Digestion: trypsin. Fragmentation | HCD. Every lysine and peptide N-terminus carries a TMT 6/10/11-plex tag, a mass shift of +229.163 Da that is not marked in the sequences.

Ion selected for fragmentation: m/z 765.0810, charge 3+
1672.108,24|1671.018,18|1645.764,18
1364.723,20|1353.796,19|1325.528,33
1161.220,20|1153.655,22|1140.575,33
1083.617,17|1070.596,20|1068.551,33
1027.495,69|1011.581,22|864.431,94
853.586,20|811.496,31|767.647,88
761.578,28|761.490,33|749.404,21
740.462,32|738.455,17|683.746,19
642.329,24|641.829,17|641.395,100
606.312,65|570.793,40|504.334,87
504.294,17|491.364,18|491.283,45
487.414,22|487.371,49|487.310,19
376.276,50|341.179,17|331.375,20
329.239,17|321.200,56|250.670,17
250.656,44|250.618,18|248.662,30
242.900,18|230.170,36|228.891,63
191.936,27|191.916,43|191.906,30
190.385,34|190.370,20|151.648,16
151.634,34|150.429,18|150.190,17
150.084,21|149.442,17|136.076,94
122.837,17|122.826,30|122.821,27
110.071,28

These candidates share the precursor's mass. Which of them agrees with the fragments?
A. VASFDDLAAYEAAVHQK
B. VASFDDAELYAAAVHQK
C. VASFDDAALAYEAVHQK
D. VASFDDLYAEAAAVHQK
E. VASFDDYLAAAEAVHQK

E - VASFDDYLAAAEAVHQK. b and y ions matched: 11 for A, 10 for B, 10 for C, 12 for D and 14 for E.

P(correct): 99%
Peak labels:
y3 641.395
b6 864.431
imm(Y) 136.076
y2 504.334
b7 1027.495
y3²⁺ 321.200
y1 376.276
cleaved tag 230.170
b8 1140.575
y4 740.462
y5 811.496
imm(H) 110.071
y9 1153.655
y7 1011.581
b5 749.404
b3 487.310
b1 329.239